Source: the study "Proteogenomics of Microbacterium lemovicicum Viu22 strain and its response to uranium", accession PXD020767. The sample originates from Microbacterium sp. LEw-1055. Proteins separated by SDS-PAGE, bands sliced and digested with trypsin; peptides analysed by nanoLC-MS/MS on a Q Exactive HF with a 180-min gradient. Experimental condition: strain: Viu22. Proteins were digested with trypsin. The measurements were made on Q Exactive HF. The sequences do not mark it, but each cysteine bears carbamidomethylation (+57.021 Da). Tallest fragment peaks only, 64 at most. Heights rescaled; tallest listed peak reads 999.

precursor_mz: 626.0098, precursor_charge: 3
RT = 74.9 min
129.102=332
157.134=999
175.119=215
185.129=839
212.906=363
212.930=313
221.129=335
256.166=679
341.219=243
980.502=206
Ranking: {"ALALAATQGVANAVQHAGGR": "60%"}
Observed mass: 1875.008 Da
Annotated peaks: [(157.134, "a2"), (175.119, "y1"), (185.129, "b2"), (256.166, "b3"), (980.502, "y10")]